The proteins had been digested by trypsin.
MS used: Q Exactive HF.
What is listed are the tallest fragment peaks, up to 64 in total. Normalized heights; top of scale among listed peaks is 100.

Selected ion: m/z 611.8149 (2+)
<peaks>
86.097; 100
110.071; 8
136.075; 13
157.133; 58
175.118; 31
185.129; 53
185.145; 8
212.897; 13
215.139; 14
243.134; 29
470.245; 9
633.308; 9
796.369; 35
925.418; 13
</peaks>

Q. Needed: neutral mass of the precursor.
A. 1221.615 Da = 2 × (m/z − 1.00728).

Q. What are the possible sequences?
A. ALLEYYSAHR (0.99)

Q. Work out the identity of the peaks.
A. 86.097 [L/I immonium] | 110.071 [H immonium] | 136.075 [Y immonium] | 157.133 [a2] | 175.118 [y1] | 185.129 [b2] | 215.139 [int LE-CO] | 243.134 [int LE] | 470.245 [y4] | 633.308 [y5] | 796.369 [y6] | 925.418 [y7]